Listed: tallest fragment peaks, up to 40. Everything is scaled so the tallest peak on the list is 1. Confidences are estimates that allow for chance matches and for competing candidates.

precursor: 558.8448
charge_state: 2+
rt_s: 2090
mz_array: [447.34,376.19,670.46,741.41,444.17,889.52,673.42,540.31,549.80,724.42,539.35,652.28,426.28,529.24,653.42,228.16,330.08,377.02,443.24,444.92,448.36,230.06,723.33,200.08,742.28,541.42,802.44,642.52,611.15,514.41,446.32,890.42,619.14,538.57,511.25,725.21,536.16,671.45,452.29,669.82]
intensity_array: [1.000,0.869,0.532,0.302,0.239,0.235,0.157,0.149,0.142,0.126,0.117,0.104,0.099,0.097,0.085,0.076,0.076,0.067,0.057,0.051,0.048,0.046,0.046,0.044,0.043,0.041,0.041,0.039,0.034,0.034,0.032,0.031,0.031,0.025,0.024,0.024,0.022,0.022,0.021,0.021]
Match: NISEIIAK(+229.16)
Certainty: secure
Theoretical neutral mass: 1115.6753 Da
Error: -0.2 ppm
Share of listed intensity explained: 88%
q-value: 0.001
Observed mass: 1115.675 Da
Order taken from the database: N1-I2
What each peak is: {"y2": 447.34, "y1": 376.19, "b6": 670.46, "b7": 741.41, "b4": 444.17, "y6": 889.52, "y4": 673.42, "b5-NH3": 540.31, "p-H2O^2+": 549.80, "b7-NH3": 724.42, "b5-H2O": 539.35, "b6-H2O": 652.28, "b4-H2O": 426.28, "a5": 529.24, "b2": 228.16, "y1 isotope": 377.02, "y2 isotope": 448.36, "b7-H2O": 723.33, "a2": 200.08, "b7 isotope": 742.28, "b5-NH3 isotope": 541.42, "y5": 802.44, "y6 isotope": 890.42, "b6 isotope": 671.45}

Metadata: Species in the dataset: Homo sapiens and Mus musculus. Conditions of this sample: material: sorted blood reticulocytes; method: TMT multiplexed, SPS-MS3 with FAIMS; fraction: BPRP fraction 02. Digestion was done with trypsin. MS2 fragmentation method: CID. Expect fragment mass errors of up to 0.5 m/z.